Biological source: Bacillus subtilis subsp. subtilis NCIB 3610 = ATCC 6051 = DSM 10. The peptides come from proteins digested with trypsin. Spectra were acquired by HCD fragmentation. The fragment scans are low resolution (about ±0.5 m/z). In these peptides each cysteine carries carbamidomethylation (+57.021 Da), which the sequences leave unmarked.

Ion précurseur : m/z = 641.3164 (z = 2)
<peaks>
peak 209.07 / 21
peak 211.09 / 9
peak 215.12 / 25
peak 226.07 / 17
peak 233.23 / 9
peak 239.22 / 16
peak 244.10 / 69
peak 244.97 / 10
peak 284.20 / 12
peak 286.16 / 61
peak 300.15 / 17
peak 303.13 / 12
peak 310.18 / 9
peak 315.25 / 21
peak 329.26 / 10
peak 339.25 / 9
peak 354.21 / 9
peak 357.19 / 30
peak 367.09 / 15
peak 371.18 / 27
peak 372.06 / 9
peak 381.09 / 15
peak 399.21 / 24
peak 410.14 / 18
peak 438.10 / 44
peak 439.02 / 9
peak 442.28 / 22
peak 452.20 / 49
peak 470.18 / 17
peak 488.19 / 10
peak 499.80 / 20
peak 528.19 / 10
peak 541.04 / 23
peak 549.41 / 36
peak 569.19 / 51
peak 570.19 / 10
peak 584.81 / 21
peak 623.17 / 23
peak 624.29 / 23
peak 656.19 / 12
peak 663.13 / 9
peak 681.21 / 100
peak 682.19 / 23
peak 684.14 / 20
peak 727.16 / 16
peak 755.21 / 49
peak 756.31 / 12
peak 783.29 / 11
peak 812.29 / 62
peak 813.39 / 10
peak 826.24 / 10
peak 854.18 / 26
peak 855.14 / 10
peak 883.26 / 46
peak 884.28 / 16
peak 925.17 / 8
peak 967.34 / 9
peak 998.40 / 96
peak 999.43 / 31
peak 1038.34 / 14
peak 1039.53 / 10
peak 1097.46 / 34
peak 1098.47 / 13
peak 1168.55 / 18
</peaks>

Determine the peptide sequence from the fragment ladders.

A neutral mass of 1280.618 Da follows from the precursor at m/z 641.3164 with charge 2+.

y series, reading in from the C-terminus, initial value water plus a proton (19.018):
y2 244.10: +225.08 = a gap consistent with K/Q + P
y3 315.25: +71.15 = A
y4 452.20: +136.95 = H
y6 624.29: +172.09 = a gap consistent with A + T, or D + G
y7 681.21: +56.92 = G
y8 812.29: +131.08 = M
y9 883.26: +70.97 = A
y10 998.40: +115.14 = D
y11 1097.46: +99.06 = V
y12 1168.55: +71.09 = A
Beyond the last y ion, up to the whole peptide (MH+): 113.08 = L/I

The b series goes from the N-terminus, and its starting value is a proton (1.007):
b? 284.20: +283.19 = a gap consistent with P + W
b? 399.21: +115.01 = D
b? 470.18: +70.97 = A
b? 967.34: +497.16 = a gap that this step does not resolve
b? 1038.34: +71.00 = A
How far from the last b ion to MH+ minus water? 225.27 = a gap consistent with K/Q + P

Sequence with mass gaps: LAVDAMG<172.09>HA<225.08>. Leu and Ile weigh the same, so both are written L.

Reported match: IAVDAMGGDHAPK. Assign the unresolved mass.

- GD: calculated 172.048, observed 172.09
- PK: calculated 225.148, observed 225.08
Calculated mass 1280.618 Da; observed 1280.618 Da.

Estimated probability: 0.99
Fragment matches: 244.10 [y2] | 315.25 [y3] | 452.20 [y4] | 624.29 [y6] | 681.21 [y7] | 812.29 [y8] | 883.26 [y9] | 998.40 [y10] | 499.80 [y10 2+] | 1097.46 [y11] | 549.41 [y11 2+] | 1168.55 [y12] | 584.81 [y12 2+] | 284.20 [b3] | 399.21 [b4] | 470.18 [b5] | 967.34 [b10] | 1038.34 [b11] | 226.07 [y2-H2O] | 381.09 [b4-H2O] | 371.18 [a4] | 442.28 [y9 2+ or a5] | 682.19 [y7 isotope] | 813.39 [y8 isotope] | 884.28 [y9 isotope] | 999.43 [y10 isotope] | 1039.53 [b11 isotope] | 1098.47 [y11 isotope]